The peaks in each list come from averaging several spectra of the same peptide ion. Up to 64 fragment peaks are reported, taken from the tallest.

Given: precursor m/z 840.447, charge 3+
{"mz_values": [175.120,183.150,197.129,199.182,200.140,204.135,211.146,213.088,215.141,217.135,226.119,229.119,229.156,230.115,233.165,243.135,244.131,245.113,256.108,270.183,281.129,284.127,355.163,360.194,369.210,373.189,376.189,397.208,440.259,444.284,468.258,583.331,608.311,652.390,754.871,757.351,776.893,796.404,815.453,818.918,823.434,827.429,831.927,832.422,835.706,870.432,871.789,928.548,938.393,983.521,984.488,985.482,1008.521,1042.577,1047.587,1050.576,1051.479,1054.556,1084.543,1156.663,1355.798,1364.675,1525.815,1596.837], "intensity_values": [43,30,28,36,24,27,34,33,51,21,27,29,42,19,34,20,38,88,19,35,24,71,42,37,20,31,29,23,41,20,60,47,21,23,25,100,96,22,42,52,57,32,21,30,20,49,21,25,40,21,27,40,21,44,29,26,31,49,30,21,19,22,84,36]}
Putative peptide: SRYGESEEILSLLNLYHNLLR
Posterior probability: 0.99
Modifications: none | Bond coverage: 9 of 20 | Protein: PKHD-type hydroxylase YbiX (ybiX, P75779)
Fragment assignments: 175.12: y1, 652.39: y5, 796.40: b14²⁺, 815.45: y6, 928.55: y7, 938.39: b8, 1042.58: y8, 1051.48: b9, 1355.80: y11, 1364.68: b12

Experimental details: The material is from Escherichia coli. Which fragmentation method? HCD.